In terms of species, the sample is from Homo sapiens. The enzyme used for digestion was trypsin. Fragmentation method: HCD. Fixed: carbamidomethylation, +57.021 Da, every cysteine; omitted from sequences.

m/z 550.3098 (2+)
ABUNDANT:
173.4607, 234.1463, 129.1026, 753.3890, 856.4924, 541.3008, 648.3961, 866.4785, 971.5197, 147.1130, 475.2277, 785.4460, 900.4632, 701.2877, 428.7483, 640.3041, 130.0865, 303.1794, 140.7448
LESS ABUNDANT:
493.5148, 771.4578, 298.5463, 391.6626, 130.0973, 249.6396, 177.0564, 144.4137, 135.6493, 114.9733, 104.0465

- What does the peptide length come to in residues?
  Residue count: 10.

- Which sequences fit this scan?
  KDAHSTLLSK 0.99

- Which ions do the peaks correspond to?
  147.11  y1
234.15  y2
648.40  y6
785.45  y7
856.49  y8
428.75  y8++
971.52  y9
640.30  b6
753.39  b7
866.48  b8
129.10  y1-H2O
130.09  y1-NH3
541.30  parent-H2O++